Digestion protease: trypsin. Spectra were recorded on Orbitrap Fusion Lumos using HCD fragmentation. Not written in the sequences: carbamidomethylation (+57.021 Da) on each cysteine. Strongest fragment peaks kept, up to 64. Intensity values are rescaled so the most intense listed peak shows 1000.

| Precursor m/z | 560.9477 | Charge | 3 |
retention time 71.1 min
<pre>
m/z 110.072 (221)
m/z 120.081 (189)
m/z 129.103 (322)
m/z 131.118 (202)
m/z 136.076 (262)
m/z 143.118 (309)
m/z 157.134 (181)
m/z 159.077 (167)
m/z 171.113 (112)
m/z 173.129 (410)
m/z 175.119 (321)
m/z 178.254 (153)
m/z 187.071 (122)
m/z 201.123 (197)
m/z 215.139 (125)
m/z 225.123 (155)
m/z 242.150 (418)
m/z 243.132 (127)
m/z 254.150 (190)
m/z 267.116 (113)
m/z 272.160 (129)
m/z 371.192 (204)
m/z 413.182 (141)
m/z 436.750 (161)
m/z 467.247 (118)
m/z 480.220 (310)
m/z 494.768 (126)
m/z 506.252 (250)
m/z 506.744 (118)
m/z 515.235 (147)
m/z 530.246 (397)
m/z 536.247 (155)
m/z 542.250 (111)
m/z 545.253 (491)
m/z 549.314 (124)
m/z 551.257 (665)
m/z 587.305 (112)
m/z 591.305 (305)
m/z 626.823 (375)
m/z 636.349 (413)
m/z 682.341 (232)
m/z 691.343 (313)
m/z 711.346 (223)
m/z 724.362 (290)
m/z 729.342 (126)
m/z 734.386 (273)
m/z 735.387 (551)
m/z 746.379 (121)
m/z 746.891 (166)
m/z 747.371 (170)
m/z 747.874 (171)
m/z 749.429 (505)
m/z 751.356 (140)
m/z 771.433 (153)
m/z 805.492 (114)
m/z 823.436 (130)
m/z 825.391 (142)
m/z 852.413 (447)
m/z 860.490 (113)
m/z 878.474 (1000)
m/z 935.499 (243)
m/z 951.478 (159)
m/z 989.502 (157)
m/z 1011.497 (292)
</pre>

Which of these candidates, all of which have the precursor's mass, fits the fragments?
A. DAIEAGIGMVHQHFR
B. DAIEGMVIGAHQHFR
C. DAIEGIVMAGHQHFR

A

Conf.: 0.99
Identified fragments:
| m/z | ion |
|---|---|
| 110.072 | Imm-H |
| 120.081 | Imm-F |
| 159.077 | a2 |
| 175.119 | y1 |
| 187.071 | b2 |
| 272.160 | a3 |
| 506.252 | y8++ |
| 587.305 | y4 |
| 591.305 | y10++ |
| 626.823 | y11++ |
| 682.341 | y12-H2O++ |
| 691.343 | y12++ |
| 724.362 | y5 |
| 747.874 | y13++ |
| 823.436 | y6 |
| 1011.497 | y8 |
Likely also present: LQELSFLNR, charge 2, m/z 560.31; its peaks: b2 242.150, b3 371.192, y4 549.314, y5 636.349, y6 749.429, y7 878.474